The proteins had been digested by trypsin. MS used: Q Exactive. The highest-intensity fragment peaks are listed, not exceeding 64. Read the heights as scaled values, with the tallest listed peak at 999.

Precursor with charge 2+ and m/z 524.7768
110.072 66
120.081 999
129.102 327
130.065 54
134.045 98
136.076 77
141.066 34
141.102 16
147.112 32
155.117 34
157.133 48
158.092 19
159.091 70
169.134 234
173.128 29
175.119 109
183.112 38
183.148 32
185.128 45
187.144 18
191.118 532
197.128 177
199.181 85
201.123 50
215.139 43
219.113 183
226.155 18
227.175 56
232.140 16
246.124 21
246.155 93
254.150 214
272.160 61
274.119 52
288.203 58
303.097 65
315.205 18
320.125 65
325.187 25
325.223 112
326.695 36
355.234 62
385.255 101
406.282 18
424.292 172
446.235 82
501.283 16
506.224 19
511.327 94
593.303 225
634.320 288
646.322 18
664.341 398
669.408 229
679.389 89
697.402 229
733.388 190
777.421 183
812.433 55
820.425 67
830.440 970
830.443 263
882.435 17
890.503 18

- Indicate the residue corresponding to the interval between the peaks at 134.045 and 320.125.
  The gap amounts to 186.080; the matching residue is tryptophan (W) at residue mass 186.079.

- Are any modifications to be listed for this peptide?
  None.

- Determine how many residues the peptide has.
  Its length is 9 residues.

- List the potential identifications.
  {"FAPVKVSWD": 0.99}

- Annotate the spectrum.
  120.081 -> immonium F, 830.440 -> y7, 191.118 -> a2, 634.320 -> y5, 169.134 -> internal PV-28, 697.402 -> internal PVKVSW, 733.388 -> y6, 219.113 -> b2, 197.128 -> internal PV, 424.292 -> internal PVKV, 325.223 -> internal PVK, 134.045 -> y1, 511.327 -> internal PVKVS, 159.091 -> immonium W, 320.125 -> y2, 812.433 -> y7-18, 274.119 -> internal SW, 246.124 -> internal SW-28, 506.224 -> y4, 315.205 -> internal KVS, 501.283 -> internal KVSW

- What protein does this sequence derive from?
  Putative phospholipase B-like 2 (PLBD2, Q8NHP8), residues 581 to 589.

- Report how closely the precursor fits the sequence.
  The calculated value is m/z 524.7767, and the resulting error is +0.1 ppm.